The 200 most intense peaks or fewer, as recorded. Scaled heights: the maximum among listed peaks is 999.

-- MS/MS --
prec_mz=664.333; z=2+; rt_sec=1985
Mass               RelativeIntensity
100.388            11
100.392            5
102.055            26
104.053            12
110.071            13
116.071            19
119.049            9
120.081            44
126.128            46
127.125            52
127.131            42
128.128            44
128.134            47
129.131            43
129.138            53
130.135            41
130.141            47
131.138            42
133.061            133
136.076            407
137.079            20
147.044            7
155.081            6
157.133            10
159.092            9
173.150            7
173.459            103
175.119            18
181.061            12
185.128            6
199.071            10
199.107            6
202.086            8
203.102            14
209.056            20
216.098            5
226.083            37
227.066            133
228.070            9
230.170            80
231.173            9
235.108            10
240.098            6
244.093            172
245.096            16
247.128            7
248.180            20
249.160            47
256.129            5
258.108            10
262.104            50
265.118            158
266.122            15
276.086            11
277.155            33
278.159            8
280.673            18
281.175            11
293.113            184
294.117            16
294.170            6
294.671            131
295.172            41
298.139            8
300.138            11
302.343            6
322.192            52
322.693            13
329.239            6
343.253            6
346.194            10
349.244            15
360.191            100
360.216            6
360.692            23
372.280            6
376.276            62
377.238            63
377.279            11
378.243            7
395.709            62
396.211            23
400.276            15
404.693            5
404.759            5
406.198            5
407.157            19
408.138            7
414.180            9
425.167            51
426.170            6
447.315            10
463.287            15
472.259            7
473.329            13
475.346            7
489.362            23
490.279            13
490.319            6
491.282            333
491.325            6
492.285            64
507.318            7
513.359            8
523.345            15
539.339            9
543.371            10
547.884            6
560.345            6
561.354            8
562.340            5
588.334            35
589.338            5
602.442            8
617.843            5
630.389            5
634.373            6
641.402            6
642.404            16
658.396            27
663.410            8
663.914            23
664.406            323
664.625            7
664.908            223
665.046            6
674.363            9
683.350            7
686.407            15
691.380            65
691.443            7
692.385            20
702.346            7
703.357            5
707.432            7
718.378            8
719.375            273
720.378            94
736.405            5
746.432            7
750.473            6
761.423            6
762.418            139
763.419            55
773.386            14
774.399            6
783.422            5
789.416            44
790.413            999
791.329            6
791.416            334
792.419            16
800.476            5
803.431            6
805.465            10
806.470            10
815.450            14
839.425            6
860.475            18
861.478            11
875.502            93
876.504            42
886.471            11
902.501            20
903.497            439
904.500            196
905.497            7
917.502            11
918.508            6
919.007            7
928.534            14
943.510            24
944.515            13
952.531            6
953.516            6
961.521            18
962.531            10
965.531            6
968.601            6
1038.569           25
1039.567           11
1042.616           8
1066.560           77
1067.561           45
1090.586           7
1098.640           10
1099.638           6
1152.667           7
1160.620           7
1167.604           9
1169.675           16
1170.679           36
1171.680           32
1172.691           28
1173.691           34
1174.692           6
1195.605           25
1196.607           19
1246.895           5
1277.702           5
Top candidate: [TMT6plex]-FNPMAIYEN
Match confidence: high
Modified residues: a TMT 6/10/11-plex tag on the N-terminus | Molecular formula: C58[13C]4H91N12[15N]O17S | Theoretical neutral mass: 1326.6481 Da | Share of listed intensity explained: 69% | Backbone bonds with an ion: 8 of 8 | Protein match: Lysozyme-like protein 4 (LYZL4, Q96KX0) | Species: Homo sapiens | Measured neutral mass: 1326.651 Da | Peptide ends: one end was not made by the enzyme | Order not fixed by the main ion series: none
Peak identities:
ion	m/z
E immonium	102.06
M immonium	104.05
F immonium	120.08
tag reporter	126.13
tag reporter	127.13
tag reporter	127.13
tag reporter	128.13
tag reporter	128.13
tag reporter	129.13
tag reporter	129.14
tag reporter	130.14
tag reporter	130.14
tag reporter	131.14
y1	133.06
Y immonium	136.08
Y immonium isotope	137.08
AI-CO internal	157.13
AI internal	185.13
whole tag	230.17
whole tag isotope	231.17
y2-H2O	244.09
y2-H2O isotope	245.10
IY-CO internal	249.16
y2	262.10
YE-CO internal	265.12
YE-CO internal isotope	266.12
IY internal	277.16
IY internal isotope	278.16
YE internal	293.11
YE internal isotope	294.12
PMA internal	300.14
a1	349.24
b1	377.24
b1 isotope	378.24
IYE internal	406.20
y3-H2O	407.16
y3-NH3	408.14
NPMA internal	414.18
y3	425.17
y3 isotope	426.17
a2	463.29
b2	491.28
b2 isotope	492.29
a3	560.35
b3	588.33
b3 isotope	589.34
a4	691.38
a4 isotope	692.39
b4-NH3	702.35
b4	719.38
b4 isotope	720.38
a5	762.42
a5 isotope	763.42
b5-NH3	773.39
b5	790.41
b5 isotope	791.42
b5 2nd isotope	792.42
a6	875.50
a6 isotope	876.50
b6-NH3	886.47
b6	903.50
b6 isotope	904.50
b6 2nd isotope	905.50
a7	1038.57
a7 isotope	1039.57
b7	1066.56
b7 isotope	1067.56
a8	1167.60
b8	1195.61
b8 isotope	1196.61

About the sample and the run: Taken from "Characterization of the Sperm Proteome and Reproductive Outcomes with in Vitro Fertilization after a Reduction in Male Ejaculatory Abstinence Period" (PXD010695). The biological material was derived from Homo sapiens. Experimental condition: material: sperm from semen; clinical group: normal. Digestion was done with trypsin. Instrument: Orbitrap Fusion (fragmentation by HCD).